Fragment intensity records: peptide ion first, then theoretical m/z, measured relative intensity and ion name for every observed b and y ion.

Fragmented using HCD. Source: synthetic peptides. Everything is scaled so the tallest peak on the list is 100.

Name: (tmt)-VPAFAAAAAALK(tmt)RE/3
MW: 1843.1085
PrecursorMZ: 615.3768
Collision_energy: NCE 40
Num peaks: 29
304.162 3 y2
329.239 86 b1
423.274 1 y5^2
426.291 2 b2
458.793 4 y6^2
494.311 4 y7^2
497.328 13 b3
529.830 5 y8^2
565.348 5 y9^2
600.867 7 y10^2
644.397 25 b4
661.419 2 y3
674.401 13 y11^2
709.919 9 y12^2
715.434 15 b5
758.446 100 y13^2
770.984 1 b12^2
774.503 3 y4
786.471 7 b6
857.508 3 b7
916.578 7 y6
928.545 2 b8
987.615 9 y7
1058.652 9 y8
1129.689 7 y9
1183.704 1 b11
1200.726 5 y10
1347.795 3 y11
1418.832 2 y12

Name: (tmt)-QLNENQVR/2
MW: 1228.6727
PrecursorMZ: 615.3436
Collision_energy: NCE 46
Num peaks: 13
175.119 100 y1
274.187 10 y2
358.229 84 b1
402.246 7 y3
471.313 40 b2
516.289 26 y4
585.356 46 b3
645.331 5 y5
714.398 28 b4
759.374 8 y6
828.441 26 b5
872.458 11 y7
956.500 7 b6

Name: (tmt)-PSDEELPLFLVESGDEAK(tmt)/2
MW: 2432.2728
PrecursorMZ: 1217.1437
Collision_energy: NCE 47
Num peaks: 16
327.223 2 b1
376.276 31 y1
414.255 13 b2
447.313 20 y2
529.282 100 b3
576.355 16 y3
658.325 46 b4
691.382 1 y4
748.404 4 y5
787.367 62 b5
835.436 4 y6
900.451 19 b6
964.478 2 y7
997.504 5 b7
1063.547 2 y8
1110.588 5 b8

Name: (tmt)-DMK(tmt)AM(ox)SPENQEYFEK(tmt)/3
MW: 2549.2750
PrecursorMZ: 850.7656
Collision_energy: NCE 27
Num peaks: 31
345.197 34 b1
376.276 55 y1
408.229 3 y4^2
417.251 13 b3^2
452.770 11 b4^2
476.238 6 b2
505.318 46 y2
526.288 35 b5^2
569.804 56 b6^2
593.801 3 y7^2
618.330 5 b7^2
652.387 74 y3
682.851 51 b8^2
706.848 39 y9^2
739.873 41 b9^2
750.364 10 y10^2
803.902 71 b10^2
815.450 89 y4
859.401 3 y12^2
868.423 100 b11^2
904.533 3 b4
944.493 36 y5
949.955 38 b12^2
1023.489 12 b13^2
1051.568 5 b5
1072.551 15 y6
1088.011 16 b14^2
1103.550 15 y14^2
1138.600 8 b6
1186.594 14 y7
1364.695 4 b8

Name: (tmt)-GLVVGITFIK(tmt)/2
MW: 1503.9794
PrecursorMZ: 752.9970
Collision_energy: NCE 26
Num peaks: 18
287.192 12 b1
376.276 78 y1
400.276 65 b2
489.360 28 y2
499.344 97 b3
598.413 98 b4
636.428 31 y3
655.434 27 b5
737.476 70 y4
768.518 58 b6
850.560 21 y5
869.566 22 b7
907.581 100 y6
1006.650 80 y7
1016.634 21 b8
1105.718 37 y8
1129.718 33 b9
1218.802 6 y9

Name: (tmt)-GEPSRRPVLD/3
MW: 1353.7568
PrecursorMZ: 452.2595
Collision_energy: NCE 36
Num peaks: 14
134.045 15 y1
247.129 13 y2
287.192 12 b1
378.230 5 y6^2
378.714 6 b5^2
416.234 90 b2
421.746 2 y7^2
443.250 5 y4
456.764 7 b6^2
470.272 100 y8^2
505.291 4 b7^2
534.793 3 y9^2
554.825 6 b8^2
600.319 22 b4

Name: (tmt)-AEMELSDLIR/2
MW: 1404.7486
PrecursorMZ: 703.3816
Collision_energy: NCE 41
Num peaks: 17
175.119 100 y1
288.203 11 y2
301.207 26 b1
401.287 91 y3
430.250 46 b2
516.314 6 y4
561.290 30 b3
603.346 5 y5
690.333 79 b4
716.430 19 y6
803.417 18 b5
845.473 6 y7
890.449 8 b6
976.513 14 y8
1005.476 81 b7
1105.556 8 y9
1118.560 7 b8